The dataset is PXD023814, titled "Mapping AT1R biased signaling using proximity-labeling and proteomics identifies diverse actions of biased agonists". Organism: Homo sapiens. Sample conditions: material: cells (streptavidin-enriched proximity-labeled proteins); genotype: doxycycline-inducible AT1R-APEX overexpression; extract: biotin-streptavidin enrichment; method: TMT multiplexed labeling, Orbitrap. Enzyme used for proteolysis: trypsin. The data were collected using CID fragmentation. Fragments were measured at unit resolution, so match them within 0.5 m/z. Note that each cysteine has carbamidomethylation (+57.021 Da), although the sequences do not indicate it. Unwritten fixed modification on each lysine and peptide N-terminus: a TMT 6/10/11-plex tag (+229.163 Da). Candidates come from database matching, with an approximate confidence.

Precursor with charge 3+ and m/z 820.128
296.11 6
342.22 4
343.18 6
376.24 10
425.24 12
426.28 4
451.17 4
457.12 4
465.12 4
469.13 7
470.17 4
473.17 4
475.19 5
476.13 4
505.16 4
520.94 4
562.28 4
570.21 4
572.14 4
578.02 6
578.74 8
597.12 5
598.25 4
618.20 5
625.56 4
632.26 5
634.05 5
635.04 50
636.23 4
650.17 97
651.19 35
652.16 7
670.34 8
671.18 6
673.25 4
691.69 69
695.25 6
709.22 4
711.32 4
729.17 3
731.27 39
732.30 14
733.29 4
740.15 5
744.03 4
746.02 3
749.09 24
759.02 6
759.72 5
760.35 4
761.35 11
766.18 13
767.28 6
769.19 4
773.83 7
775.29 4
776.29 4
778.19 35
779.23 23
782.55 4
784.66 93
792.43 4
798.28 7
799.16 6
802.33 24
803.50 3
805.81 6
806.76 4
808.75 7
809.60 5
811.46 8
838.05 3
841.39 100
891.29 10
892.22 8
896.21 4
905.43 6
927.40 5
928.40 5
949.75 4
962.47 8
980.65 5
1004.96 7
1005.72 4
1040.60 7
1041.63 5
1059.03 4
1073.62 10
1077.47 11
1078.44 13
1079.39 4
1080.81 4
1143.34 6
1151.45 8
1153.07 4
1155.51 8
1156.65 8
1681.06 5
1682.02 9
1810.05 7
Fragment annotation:
y(2) 296.11
b(1) 343.18
b(9)²⁺ 578.74
b(4) 618.20
b(10)²⁺ 635.04
y(6) 650.17
y(6)+i 651.19
b(11)²⁺ 691.69
b(5) 731.27
b(5)+i 732.30
b(12)²⁺ 749.09
y(7) 778.19
y(7)+i 779.23
b(13)²⁺ 784.66
b(14)²⁺ 841.39
y(8) 891.29
b(7) 927.40
y(9) 962.47
b(8) 1040.60
b(8)+i 1041.63
y(10) 1077.47
b(9) 1155.51
Putative IDs:
1. ISTSLPVLDLIDAIQPGSINY | firm, 99%
Formula: C109[13C]4H185N24[15N]O35
Matched intensity: 60%
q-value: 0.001
From protein: Plastin-2 (LCP1, P13796)
Position in protein: 546-566
Taxon: Homo sapiens
Neutral mass: 2457.362 Da
Termini: one end was not made by the enzyme
Order not fixed by the main ion series: S2-S4, P6-V7, P16-I19, N20-Y21